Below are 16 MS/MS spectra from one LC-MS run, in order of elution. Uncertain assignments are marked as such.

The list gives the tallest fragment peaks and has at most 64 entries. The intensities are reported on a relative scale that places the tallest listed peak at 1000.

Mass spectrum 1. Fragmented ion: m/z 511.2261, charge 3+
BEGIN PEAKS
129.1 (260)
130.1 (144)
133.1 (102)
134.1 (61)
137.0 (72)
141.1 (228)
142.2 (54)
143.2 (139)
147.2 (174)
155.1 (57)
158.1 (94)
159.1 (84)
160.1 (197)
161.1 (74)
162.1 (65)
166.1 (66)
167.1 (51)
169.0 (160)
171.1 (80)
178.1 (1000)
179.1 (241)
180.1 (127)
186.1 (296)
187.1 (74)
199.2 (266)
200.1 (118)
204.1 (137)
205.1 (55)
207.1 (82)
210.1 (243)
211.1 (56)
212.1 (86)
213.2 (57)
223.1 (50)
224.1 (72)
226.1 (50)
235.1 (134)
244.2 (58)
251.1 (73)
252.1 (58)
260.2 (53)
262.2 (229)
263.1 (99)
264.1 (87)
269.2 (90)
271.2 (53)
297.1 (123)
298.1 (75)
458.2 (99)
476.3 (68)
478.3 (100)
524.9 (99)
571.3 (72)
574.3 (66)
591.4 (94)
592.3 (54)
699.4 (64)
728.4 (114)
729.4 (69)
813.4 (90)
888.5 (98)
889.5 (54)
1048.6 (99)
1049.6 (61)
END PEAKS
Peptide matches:
- ANAGAVC[Carbamidomethyl]C[Carbamidomethyl]HLSEDK (confidence 99%)
Observed mass: 1530.656 Da
Peak assignments: b2 at 186.1, y1-H2O or b3(2+) at 129.1, y2 at 262.2, y1 at 147.2, b2-NH3 at 169.0, b4-NH3 or y7(3+) at 297.1, y6 at 728.4, y4 at 478.3, y8(2+) at 524.9, y7 at 888.5, y5 at 591.4, a2 at 158.1, b11(2+) at 571.3, y6+i at 729.4, y2-H2O at 244.2, y7+i at 889.5

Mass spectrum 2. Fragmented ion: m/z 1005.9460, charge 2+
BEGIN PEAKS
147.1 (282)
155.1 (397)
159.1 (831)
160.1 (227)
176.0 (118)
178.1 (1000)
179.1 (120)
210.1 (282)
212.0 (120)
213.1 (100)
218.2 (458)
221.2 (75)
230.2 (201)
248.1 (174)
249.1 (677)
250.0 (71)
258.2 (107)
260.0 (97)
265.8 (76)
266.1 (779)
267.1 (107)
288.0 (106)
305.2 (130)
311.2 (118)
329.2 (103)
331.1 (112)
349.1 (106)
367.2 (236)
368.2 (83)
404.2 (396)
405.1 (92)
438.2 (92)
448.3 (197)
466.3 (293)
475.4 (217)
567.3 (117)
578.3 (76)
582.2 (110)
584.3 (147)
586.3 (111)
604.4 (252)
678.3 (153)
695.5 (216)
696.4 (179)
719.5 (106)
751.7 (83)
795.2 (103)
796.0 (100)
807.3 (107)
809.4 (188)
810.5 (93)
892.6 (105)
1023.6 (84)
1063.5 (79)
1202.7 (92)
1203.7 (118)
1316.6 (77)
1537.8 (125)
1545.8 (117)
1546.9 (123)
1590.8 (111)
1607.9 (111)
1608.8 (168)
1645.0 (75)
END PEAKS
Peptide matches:
- HQTVTQNTNGN[Ammonia-loss]NDEAWAK (confidence 30%)
- HQTVTQNTNGNN[Ammonia-loss]DEAWAK (confidence 30%)
- HQTVTQNTN[Ammonia-loss]GNNDEAWAK (confidence 15%)
Observed mass: 2009.877 Da
Peak assignments for the first candidate: Imm-W at 159.1, b2 at 266.1, b2-NH3 at 249.1, y2 at 218.2, y3 at 404.2, b4 at 466.3, y1 at 147.1, y5 at 604.4, b3 at 367.2, y4 at 475.4, b6 or b13-H2O(2+) at 695.5, b4-H2O at 448.3, b7 at 809.4, b2-H2O at 248.1, b6-NH3 at 678.3, y14+i at 1546.9, y14 at 1545.8, b5 at 567.3, y5-H2O at 586.3, b3-H2O at 349.1, b8-H2O at 892.6, b7+i at 810.5, y3+i at 405.1, a4 at 438.2, y11 at 1202.7, b3+i at 368.2, b10-H2O at 1063.5, y12 at 1316.6

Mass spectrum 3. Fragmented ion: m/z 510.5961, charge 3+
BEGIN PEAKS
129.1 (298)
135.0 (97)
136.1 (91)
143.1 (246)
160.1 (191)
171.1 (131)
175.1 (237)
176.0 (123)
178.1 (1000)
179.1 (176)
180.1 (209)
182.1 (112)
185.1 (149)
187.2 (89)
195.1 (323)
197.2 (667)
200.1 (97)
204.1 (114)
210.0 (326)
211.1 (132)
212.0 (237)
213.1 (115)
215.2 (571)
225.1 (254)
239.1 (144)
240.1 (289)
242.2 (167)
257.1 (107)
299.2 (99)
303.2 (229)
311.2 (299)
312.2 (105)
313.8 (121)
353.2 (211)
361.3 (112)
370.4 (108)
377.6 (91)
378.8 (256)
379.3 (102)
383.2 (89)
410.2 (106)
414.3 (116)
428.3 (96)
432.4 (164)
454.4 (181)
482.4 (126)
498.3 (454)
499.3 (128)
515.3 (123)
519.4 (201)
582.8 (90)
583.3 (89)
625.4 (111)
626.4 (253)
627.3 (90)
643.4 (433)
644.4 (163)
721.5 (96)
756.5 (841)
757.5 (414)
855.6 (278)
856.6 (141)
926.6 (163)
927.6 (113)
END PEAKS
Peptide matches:
- KLSTASSPHM[Oxidation]TPTR (confidence 95%)
Observed mass: 1528.766 Da
Peak assignments: b3-H2O or y5(2+) at 311.2, y7 at 855.6, b2-NH3 at 225.1, y1 at 175.1, b2 at 242.2, y7+i at 856.6, y9(2+) at 515.3, y7(2+) at 428.3

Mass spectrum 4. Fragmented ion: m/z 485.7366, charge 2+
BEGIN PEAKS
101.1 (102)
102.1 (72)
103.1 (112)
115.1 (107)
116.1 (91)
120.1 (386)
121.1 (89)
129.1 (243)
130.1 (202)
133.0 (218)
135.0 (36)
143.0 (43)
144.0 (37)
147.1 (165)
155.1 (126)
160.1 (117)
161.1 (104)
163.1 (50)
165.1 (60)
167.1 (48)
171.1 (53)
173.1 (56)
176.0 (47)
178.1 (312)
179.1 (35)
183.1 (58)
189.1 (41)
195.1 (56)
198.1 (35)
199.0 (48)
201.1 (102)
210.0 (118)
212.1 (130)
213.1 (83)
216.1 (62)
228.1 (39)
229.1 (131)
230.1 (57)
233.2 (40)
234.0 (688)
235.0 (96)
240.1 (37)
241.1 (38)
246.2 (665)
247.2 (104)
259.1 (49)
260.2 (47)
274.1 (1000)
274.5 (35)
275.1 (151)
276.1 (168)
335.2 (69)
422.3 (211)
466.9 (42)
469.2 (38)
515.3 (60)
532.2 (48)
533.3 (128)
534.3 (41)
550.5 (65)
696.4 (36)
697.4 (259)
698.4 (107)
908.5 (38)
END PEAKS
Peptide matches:
- C[Carbamidomethyl]LFQSTSK (confidence 99%)
Observed mass: 969.459 Da
Peak assignments: b2 at 274.1, y2 at 234.0, a2 at 246.2, Imm-F at 120.1, y6 at 697.4, y1-H2O at 129.1, a1 at 133.0, y4 at 422.3, y1 at 147.1, y5-NH3 at 533.3, y6+i at 698.4, y3 at 335.2, y5 at 550.5, y2-H2O at 216.1, y5-NH3+i at 534.3

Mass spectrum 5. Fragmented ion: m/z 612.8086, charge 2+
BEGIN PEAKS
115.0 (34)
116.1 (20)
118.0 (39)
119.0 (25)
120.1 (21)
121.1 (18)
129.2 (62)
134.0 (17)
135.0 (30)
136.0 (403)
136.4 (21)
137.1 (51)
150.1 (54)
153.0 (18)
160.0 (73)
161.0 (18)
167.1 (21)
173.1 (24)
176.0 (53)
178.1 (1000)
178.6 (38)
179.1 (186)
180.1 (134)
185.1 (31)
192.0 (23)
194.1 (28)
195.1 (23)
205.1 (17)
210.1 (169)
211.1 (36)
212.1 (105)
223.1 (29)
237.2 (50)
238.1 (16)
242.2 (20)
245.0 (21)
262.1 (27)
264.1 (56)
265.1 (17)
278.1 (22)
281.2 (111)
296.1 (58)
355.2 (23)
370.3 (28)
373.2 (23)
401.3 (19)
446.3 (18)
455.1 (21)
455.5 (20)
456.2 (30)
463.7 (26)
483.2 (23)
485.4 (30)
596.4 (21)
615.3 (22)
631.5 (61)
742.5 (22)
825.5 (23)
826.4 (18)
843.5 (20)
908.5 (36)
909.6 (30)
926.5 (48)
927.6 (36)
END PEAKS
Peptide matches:
- KIQDEQTTYV (confidence 99%)
Observed mass: 1223.603 Da
Peak assignments: Imm-Y at 136.0, y2 at 281.2, b8-H2O at 926.5, y1 at 118.0, b4 at 485.4, b3 at 370.3, b7-H2O at 825.5, y4 at 483.2, b6 at 742.5, b5-H2O at 596.4, b7 at 843.5

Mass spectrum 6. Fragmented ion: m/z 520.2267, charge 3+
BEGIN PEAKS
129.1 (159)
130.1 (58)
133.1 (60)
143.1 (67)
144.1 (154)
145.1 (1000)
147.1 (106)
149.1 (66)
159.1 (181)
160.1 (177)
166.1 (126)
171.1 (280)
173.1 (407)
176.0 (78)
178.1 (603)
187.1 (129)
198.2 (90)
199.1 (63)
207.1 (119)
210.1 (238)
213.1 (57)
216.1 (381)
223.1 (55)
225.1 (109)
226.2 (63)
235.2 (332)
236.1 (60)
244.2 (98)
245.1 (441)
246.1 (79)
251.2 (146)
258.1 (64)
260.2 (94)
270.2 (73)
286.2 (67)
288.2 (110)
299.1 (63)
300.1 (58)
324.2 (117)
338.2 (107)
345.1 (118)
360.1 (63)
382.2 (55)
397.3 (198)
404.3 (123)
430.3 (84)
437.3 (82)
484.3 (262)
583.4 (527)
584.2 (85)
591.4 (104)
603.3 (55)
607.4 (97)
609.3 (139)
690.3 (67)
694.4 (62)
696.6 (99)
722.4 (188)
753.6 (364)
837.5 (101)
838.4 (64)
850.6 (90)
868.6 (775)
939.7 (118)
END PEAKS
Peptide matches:
- [Carbamidomethyl]-SVPHFSDEDKDPE (confidence 55%)
- SVPH[Carbamidomethyl]FSDEDKDPE (confidence 10%)
Observed mass: 1557.658 Da
Peak assignments for the first candidate: b1 at 145.1, y2 at 245.1, a2 at 216.1, b10-H2O(2+) at 591.4, b2 at 244.2, y3 at 360.1, y5 at 603.3

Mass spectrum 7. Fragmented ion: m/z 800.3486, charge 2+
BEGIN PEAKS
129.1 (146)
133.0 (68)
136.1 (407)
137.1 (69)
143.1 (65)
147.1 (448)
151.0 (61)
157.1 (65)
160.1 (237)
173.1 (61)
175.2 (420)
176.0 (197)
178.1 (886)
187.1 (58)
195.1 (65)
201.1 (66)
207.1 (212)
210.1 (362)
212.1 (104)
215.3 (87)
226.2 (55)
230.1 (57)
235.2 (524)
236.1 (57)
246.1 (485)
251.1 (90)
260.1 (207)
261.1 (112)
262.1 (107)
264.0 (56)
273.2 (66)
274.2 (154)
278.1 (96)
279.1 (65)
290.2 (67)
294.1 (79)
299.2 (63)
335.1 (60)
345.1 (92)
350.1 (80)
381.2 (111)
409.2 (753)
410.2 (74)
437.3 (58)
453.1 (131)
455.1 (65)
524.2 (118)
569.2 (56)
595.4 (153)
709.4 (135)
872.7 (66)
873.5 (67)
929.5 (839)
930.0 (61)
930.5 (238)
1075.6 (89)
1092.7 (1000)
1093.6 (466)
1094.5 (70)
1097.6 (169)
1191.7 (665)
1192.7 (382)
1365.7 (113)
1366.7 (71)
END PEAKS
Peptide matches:
- [Carbamyl]-YAMVYGYNAAYDR (confidence 85%)
Observed mass: 1598.683 Da
Peak assignments: y9 at 1092.7, y8 at 929.5, b3 at 409.2, y10 at 1191.7, y9+i at 1093.6, y1 at 175.2, Imm-Y at 136.1, y10+i at 1192.7, b1 at 207.1, b2-H2O at 260.1, y5 at 595.4, y6 at 709.4, y3 at 453.1, y4 at 524.2, a3 at 381.2, b2 at 278.1, y9-NH3 at 1075.6, b3+i at 410.2, b7-H2O at 873.5, y2 at 290.2, y2-NH3 at 273.2, y1-H2O at 157.1

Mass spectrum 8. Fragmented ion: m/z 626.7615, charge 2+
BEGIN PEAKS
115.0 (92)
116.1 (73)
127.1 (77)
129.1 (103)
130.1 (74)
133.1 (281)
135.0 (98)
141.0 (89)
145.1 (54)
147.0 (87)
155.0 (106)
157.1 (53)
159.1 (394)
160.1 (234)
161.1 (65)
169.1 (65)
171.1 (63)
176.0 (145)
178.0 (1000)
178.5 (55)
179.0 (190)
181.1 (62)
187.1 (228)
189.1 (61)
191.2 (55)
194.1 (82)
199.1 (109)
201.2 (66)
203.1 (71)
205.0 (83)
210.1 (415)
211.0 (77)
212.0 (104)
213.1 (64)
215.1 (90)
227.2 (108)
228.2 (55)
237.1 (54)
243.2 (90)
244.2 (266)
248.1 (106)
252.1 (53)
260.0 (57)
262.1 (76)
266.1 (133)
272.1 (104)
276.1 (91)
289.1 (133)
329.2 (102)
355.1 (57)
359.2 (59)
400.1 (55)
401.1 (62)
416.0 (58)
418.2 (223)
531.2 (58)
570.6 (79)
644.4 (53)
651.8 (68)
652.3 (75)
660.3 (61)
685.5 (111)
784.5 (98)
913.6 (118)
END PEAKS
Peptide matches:
- C[Carbamidomethyl]QEILEVDC[Carbamidomethyl]S (confidence 80%)
Observed mass: 1251.508 Da
Peak assignments: a1 at 133.1, b3 at 418.2, b2 at 289.1, y2 at 266.1, y2-H2O at 248.1, b2-NH3 at 272.1, b3-NH3 at 401.1, b4 at 531.2, b3-H2O at 400.1, b5 at 644.4

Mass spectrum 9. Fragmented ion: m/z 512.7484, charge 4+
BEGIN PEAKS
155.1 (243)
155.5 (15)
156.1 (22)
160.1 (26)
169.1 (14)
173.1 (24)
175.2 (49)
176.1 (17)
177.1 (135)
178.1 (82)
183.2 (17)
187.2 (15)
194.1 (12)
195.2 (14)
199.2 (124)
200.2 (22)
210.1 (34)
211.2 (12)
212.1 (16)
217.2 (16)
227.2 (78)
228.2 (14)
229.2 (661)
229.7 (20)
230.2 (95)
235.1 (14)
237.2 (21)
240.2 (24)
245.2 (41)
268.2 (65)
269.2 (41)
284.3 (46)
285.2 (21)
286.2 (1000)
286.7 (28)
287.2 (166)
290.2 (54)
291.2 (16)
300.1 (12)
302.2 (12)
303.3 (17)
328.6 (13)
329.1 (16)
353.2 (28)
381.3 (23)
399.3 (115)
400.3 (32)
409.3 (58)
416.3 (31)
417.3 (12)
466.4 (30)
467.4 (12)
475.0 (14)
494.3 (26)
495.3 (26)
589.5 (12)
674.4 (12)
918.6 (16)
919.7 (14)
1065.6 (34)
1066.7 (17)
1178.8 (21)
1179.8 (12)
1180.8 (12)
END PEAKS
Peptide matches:
- [Carbamidomethyl]-FIEGGDGHLFEDEEIKR (confidence 25%)
- FIEGGDGH[Carbamidomethyl]LFEDEEIKR (confidence 10%)
Observed mass: 2046.964 Da
Peak assignments for the first candidate: y2-NH3 at 286.2, a1 at 177.1, y3-NH3 at 399.3, a2 at 290.2, y1 at 175.2, y8 at 1065.6, y3-NH3+i at 400.3, y3 at 416.3, y9 at 1178.8, y8+i at 1066.7, y9+i at 1179.8

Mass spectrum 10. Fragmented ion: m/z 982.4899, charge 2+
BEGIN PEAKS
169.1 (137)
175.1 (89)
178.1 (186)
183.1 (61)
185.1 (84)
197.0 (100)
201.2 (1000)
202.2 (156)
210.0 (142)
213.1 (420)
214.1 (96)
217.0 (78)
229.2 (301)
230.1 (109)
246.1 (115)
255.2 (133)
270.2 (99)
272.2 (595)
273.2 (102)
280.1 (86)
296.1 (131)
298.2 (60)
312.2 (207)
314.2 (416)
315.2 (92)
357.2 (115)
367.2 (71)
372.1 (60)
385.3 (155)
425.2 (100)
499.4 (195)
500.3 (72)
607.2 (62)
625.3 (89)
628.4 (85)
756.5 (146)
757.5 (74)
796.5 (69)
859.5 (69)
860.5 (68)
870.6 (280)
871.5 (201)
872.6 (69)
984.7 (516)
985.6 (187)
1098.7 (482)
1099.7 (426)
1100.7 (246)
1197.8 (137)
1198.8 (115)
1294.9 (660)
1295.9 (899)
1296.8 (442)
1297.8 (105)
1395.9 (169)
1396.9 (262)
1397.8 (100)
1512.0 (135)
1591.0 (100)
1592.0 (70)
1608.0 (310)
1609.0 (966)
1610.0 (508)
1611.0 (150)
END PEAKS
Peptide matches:
- NLQPDTPVDIN[Deamidated]QENIPR (confidence 55%)
- N[Deamidated]LQPDTPVDINQENIPR (confidence 30%)
- NLQPDTPVDINQ[Deamidated]ENIPR (confidence 5%)
Observed mass: 1962.965 Da
Peak assignments for the first candidate: y14 at 1609.0, y11 at 1295.9, y2 at 272.2, y8 at 984.7, y14+i at 1610.0, y11+i at 1296.8, y9 at 1099.7, y12 at 1396.9, y9+i at 1100.7, y4 at 499.4, y8+i at 985.6, y3 at 385.3, y6 at 756.5, y13 at 1512.0, y2-NH3 at 255.2, y14-H2O at 1591.0, y12+i at 1397.8, y1 at 175.1, y5 at 628.4, y6+i at 757.5, y4+i at 500.3, y3-H2O at 367.2

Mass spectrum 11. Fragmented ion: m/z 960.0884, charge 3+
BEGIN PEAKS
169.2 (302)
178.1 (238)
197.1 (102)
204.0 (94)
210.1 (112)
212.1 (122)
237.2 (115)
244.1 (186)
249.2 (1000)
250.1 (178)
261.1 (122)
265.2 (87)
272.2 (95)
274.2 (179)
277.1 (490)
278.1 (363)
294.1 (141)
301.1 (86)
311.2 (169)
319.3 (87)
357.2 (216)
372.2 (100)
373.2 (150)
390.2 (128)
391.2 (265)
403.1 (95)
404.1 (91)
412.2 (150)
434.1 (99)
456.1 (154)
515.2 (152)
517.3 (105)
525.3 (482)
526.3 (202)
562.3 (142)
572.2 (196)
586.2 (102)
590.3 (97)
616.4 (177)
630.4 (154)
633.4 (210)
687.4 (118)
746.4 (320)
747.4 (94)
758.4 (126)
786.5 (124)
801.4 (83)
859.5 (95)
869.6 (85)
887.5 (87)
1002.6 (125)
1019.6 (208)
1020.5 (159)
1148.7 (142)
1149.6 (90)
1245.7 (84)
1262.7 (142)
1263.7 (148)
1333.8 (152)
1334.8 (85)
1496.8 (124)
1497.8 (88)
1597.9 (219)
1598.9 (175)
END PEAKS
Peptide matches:
- IYNPVC[Carbamidomethyl]GTDGVTYANEC[Carbamidomethyl]LLC[Carbamidomethyl]M[Carbamidomethyl]ENK (confidence 25%)
- IYNPVC[Carbamidomethyl]GTDGVTYANE[Carbamidomethyl]C[Carbamidomethyl]LLC[Carbamidomethyl]MENK (confidence 10%)
Observed mass: 2877.243 Da
Peak assignments for the first candidate: a2 at 249.2, b2 at 277.1, b3 at 391.2, y2-NH3 at 244.1, b12-H2O(2+) at 630.4, b3-H2O or y3-NH3 at 373.2, y3 at 390.2, y2 at 261.1, y3-H2O at 372.2, b8-H2O at 887.5, y12(2+) at 801.4

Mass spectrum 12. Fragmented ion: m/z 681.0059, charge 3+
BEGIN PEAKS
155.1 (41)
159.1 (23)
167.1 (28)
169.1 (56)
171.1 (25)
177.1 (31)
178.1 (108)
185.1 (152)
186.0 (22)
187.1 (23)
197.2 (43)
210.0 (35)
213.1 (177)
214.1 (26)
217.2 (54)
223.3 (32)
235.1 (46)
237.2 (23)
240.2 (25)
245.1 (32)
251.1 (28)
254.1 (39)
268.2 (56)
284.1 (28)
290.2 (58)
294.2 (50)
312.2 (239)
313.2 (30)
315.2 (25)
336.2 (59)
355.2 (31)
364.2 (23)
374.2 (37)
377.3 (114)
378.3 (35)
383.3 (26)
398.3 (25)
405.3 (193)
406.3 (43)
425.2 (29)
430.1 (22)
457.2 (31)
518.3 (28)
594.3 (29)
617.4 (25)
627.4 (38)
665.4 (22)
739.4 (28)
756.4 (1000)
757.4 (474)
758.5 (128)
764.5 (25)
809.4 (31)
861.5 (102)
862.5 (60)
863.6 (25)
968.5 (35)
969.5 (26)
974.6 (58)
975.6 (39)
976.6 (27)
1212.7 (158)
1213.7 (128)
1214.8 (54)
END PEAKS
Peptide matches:
- DPVIPGIHPFPDPREPEE (confidence 75%)
Observed mass: 2039.996 Da
Peak assignments: y6 at 756.4, y6+i at 757.4, b3 at 312.2, b2 at 213.1, y10 at 1212.7, a2 at 185.1, y10+i at 1213.7, b3-H2O at 294.2, y3 at 374.2, y8 at 968.5, b4 at 425.2, y6-NH3 at 739.4, y8+i at 969.5

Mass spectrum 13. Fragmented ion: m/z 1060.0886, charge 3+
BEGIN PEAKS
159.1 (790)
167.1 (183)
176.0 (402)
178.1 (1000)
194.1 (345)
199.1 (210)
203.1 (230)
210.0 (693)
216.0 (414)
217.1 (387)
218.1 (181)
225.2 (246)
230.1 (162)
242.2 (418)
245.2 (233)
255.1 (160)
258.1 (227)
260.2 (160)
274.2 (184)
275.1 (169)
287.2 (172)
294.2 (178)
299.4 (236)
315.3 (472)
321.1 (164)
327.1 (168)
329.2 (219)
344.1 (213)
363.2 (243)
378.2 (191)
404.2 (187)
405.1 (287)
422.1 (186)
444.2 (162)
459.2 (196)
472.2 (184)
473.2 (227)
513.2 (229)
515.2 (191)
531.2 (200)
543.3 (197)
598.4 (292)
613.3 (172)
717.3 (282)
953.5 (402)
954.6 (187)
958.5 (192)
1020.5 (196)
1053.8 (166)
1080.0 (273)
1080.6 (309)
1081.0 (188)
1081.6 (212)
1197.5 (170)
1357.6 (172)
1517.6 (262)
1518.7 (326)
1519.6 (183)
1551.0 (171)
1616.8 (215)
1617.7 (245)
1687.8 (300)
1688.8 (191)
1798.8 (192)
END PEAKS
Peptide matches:
- LQSGAWGC[Carbamidomethyl]C[Carbamidomethyl]PFVQAVC[Carbamidomethyl]C[Carbamidomethyl]EDHVHC[Carbamidomethyl]C[Carbamidomethyl]PSG (confidence 90%)
Observed mass: 3177.244 Da
Peak assignments: Imm-W at 159.1, b2 at 242.2, y8 at 953.5, y6 at 717.3, y18(2+) at 1080.0, y12 at 1517.6, b2-NH3 at 225.2, b3 at 329.2, b9 at 1020.5, y8+i at 954.6, y11 at 1357.6, y10 at 1197.5, y3 at 260.2

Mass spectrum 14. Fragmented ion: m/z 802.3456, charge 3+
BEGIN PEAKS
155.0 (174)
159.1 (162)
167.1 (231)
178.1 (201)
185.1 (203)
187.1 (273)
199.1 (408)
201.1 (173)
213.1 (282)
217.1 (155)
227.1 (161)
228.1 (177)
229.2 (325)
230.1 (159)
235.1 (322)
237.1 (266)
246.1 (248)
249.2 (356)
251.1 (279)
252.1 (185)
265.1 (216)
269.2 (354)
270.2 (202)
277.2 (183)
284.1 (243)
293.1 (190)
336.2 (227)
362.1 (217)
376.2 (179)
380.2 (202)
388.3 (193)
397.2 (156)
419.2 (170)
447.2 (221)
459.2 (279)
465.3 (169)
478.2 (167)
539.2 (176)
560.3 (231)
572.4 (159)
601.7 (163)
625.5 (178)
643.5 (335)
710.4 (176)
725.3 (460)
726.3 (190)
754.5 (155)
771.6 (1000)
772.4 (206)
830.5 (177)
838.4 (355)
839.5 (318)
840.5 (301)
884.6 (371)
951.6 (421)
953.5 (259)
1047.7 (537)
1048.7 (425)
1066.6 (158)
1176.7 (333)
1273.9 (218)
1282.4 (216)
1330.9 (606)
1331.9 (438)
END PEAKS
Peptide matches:
- GNDDHWIIDTDYETYAVQYS (confidence 90%)
Observed mass: 2404.015 Da
Peak assignments: b6 at 725.3, b8 at 951.6, b7 or b14(2+) at 838.4, y2 at 269.2, y2-H2O at 251.1, b11 at 1282.4, y3-NH3 at 380.2, b6+i at 726.3, b5 at 539.2, Imm-W at 159.1, b9 at 1066.6, y3 at 397.2

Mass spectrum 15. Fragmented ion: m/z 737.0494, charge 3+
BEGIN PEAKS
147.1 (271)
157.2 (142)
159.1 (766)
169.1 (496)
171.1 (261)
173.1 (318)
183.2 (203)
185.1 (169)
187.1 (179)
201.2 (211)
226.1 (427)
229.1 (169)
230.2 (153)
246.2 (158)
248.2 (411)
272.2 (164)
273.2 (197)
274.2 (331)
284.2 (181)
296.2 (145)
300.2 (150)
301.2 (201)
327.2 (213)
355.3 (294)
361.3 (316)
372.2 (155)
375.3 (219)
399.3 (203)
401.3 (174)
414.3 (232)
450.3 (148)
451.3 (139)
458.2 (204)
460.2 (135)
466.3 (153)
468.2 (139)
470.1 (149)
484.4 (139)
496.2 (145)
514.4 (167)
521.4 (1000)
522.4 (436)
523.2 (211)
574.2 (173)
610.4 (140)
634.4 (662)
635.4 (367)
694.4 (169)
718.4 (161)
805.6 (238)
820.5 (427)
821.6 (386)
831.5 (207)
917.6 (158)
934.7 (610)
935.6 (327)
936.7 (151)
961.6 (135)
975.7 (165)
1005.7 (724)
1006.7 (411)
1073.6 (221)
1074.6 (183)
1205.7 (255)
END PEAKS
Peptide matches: unidentified
Observed mass: 2208.126 Da

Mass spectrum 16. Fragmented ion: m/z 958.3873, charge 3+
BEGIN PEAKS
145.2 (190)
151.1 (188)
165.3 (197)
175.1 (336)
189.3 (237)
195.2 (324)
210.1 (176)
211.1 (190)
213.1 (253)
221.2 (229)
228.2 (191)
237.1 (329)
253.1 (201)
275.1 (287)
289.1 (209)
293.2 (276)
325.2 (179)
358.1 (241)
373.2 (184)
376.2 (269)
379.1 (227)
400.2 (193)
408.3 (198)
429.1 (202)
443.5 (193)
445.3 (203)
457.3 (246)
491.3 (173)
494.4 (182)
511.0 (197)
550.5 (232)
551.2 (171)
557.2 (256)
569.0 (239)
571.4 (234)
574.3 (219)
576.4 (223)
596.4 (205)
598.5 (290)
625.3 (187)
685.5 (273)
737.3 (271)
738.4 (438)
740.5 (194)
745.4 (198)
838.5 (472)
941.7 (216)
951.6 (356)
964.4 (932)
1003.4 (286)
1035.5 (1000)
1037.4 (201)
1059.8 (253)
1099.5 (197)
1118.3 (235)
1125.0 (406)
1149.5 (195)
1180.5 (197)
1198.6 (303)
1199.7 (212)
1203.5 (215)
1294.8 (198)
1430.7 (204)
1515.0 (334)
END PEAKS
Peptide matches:
- RGAYGGGYGGYDDYGGYNDGYGFGSD[Carbamidomethyl]R (confidence 10%)
- [Carbamidomethyl]-RGAYGGGYGGYDDYGGYNDGYGFGSDR (confidence 10%)
Observed mass: 2872.140 Da
Peak assignments for the first candidate: y1 at 175.1, b5(2+) at 253.1, y24(2+) at 1294.8, y4 at 491.3

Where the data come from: Protease for the digest: trypsin. Fragmentation method: HCD. Fragments were measured at unit resolution, so match them within 0.5 m/z.